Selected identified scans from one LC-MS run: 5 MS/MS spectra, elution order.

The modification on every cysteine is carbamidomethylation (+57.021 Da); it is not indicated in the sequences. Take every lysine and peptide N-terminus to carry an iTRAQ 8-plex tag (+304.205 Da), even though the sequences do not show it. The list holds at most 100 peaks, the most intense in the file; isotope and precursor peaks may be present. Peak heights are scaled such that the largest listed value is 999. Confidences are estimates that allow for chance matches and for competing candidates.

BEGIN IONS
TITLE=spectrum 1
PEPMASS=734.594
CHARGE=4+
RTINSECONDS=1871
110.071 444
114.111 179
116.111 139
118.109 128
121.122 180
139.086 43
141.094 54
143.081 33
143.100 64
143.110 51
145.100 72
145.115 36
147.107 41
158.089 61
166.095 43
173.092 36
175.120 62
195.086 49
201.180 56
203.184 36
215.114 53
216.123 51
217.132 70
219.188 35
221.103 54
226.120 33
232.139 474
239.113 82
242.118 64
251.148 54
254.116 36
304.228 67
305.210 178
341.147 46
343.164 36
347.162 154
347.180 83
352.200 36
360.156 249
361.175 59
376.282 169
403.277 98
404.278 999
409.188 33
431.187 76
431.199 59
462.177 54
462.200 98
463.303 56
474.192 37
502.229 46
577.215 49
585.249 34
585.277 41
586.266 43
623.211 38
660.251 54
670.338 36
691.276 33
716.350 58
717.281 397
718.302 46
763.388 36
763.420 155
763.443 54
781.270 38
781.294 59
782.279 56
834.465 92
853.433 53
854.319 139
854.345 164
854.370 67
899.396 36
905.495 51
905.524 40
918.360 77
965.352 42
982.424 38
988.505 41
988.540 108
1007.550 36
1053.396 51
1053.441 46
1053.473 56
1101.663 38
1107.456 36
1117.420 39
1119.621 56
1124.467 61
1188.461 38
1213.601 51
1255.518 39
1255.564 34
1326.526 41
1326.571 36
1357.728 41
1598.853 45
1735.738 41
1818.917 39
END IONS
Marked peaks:
y1 +R 175.120
y2 +G 232.139
y3 +D 347.162
y5 +DD 577.215
y7 +GM[+15.9949] 781.270
y10 +AQH 1117.420
y11 +A 1188.461
y12(2+) +M 660.251
b1 +V 404.278
b4 +PFD 763.420
b5 +A 834.465
b6 +A 905.495
b8 +TL 1119.621
b10 +HT 1357.728
b15 1818.917
y1-NH3 158.089
y2-NH3 215.114
y11-CH4SO 1124.467
y15-NH3(2+) 781.294
b7-H2O 988.540
b13-H2O 1598.853
a1 376.282
int AA 143.081
int HG 195.086
int HT-H2O 221.103
int HT 239.113
int LH 251.148
int PFDA 431.187
imm. H 110.071
whole tag 305.210
reporter 114.111
reporter 116.111
reporter 118.109
reporter 121.122
Top hit: VPFDAATLHTSTAMAAQHGM[+15.9949]DDDGR (confidence 0.99)
Theoretical neutral mass: 2934.3543 Da

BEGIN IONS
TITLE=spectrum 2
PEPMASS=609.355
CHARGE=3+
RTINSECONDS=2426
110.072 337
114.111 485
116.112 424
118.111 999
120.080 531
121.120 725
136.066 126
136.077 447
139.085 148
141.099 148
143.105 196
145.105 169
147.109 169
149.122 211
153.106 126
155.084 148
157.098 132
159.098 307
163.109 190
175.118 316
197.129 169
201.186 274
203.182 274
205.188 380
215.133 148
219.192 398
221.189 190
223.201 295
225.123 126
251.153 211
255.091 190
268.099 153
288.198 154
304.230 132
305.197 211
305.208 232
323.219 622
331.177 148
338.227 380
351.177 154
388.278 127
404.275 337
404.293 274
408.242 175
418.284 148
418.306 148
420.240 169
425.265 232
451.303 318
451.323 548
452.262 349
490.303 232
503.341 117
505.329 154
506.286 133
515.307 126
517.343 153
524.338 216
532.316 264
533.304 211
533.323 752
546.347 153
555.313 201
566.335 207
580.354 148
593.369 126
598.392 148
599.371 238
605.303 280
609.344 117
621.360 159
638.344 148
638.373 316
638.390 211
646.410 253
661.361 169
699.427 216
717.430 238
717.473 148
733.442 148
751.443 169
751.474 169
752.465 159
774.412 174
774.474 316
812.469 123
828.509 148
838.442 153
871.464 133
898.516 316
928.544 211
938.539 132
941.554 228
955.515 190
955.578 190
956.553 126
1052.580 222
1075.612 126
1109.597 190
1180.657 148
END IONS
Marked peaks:
y1 +R 175.118
y2 +L 288.198
y3 +H 425.265
y4 +V 524.338
y5 +N 638.373
y6 +I 751.443
y7 +F 898.516
y9 +PG 1052.580
y10(2+) +G 555.313
y11 +A 1180.657
b1 +V 404.275
b2 +E 533.323
b3 +I 646.410
b4 +A 717.430
b5 +G 774.474
b7 +PG 928.544
b8 +F 1075.612
y3-NH3 408.242
y8-NH3 938.539
b2-H2O 515.307
b4-H2O 699.427
a2 505.329
int NVH 351.177
imm. H 110.072
reporter 114.111
reporter 116.112
reporter 118.111
reporter 121.120
Top hit: VEIAGPGFINVHLR (confidence 0.99)
Theoretical neutral mass: 1825.0517 Da | Species: Felis catus

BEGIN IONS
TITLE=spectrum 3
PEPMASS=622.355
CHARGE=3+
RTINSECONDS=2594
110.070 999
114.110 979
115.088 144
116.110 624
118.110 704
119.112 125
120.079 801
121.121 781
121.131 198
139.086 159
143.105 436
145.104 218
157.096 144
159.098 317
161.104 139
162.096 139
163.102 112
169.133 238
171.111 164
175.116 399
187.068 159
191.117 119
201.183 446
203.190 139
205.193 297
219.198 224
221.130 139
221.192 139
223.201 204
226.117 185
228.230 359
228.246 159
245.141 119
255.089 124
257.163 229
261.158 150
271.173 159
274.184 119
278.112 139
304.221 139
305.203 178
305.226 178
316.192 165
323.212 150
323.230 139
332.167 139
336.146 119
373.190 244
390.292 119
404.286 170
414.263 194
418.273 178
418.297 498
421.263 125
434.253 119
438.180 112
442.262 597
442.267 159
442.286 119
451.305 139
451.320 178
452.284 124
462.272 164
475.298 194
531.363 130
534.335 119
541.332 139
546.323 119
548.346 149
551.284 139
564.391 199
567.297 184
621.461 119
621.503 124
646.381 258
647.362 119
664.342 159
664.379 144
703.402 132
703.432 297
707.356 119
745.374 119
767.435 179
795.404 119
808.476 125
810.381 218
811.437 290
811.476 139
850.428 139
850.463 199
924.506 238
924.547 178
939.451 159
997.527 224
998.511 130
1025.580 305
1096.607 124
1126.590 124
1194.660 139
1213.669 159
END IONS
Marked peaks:
y1 +R 175.116
y2 +V 274.184
y4 +YN 551.284
y5 +I 664.379
y6 +F 811.437
y7 +L 924.547
y8 +T 1025.580
b1 +L 418.297
b4 +GLD 703.432
y2-NH3 257.163
y5-NH3 647.362
b6-H2O(2+) 462.272
imm. H 110.070
reporter 114.110
reporter 116.110
reporter 118.110
reporter 119.112
reporter 121.121
Top hit: LGLDHTLFIYNVR (confidence 0.99)
Theoretical neutral mass: 1864.0514 Da | Species: Felis catus

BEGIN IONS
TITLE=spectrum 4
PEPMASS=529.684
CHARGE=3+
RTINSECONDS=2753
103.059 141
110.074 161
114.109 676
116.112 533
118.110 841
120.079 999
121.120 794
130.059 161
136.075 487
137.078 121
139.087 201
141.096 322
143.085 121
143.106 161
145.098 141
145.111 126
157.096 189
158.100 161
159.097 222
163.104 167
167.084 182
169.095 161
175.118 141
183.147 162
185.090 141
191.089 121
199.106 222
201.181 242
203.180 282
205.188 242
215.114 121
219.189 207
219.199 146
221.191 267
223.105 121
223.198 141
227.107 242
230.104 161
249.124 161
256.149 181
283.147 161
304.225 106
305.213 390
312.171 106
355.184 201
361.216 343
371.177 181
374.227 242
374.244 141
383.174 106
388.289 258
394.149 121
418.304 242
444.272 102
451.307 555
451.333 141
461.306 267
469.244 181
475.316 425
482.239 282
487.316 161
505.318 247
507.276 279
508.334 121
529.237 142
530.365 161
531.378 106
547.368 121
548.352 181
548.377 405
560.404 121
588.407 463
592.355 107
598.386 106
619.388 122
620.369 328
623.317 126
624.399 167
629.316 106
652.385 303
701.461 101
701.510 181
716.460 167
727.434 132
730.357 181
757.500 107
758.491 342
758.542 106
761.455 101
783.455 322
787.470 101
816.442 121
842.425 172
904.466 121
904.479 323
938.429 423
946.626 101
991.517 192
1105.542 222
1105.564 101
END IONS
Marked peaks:
y2 +PK 548.377
y4 +PA 716.460
b1 +L 418.304
b2 +G 475.316
b3 +L 588.407
y2-H2O 530.365
y8-NH3(2+) 548.352
a3 560.404
whole tag 305.213
reporter 114.109
reporter 116.112
reporter 118.110
reporter 121.120
Top hit: LGLLGLPAPK (confidence 0.90)
Theoretical neutral mass: 1586.0381 Da | Species: Felis catus

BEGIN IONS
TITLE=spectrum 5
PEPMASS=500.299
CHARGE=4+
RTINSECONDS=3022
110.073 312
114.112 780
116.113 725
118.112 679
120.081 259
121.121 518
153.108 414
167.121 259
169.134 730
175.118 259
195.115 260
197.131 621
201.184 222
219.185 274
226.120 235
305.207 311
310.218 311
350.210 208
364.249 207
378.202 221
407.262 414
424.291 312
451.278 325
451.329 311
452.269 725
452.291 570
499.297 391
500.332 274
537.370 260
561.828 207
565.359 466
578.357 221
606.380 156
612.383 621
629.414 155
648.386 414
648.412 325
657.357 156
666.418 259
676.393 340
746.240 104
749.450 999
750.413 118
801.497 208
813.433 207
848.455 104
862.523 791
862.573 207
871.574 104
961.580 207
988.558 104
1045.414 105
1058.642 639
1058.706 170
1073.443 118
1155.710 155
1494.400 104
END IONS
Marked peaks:
y1 +R 175.118
y5 676.393
y6 +H 813.433
y9(2+) +PVL 561.828
b2 +FL 565.359
b3 +T 666.418
y4-CH4SO 499.297
y5-CH4SO 612.383
y7-CH4SO 862.523
y9-CH4SO 1058.642
b3-H2O 648.412
a1 424.291
a2 537.370
imm. H 110.073
reporter 114.112
reporter 116.113
reporter 118.112
reporter 121.121
Top hit: FLTLPPVLHLQLM[+15.9949]R (confidence 0.90)
Theoretical neutral mass: 1997.1803 Da | Species: Felis catus

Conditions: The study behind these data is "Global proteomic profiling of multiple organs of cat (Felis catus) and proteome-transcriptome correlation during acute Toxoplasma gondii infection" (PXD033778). The sample material stems from Felis catus. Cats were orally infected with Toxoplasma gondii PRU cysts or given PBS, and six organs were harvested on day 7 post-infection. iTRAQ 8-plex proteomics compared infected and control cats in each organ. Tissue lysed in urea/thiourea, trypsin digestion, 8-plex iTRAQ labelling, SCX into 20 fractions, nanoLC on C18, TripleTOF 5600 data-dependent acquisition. Sample details: time: 7 days post-infection. For digestion, trypsin was used. The spectra were recorded on TripleTOF 5600.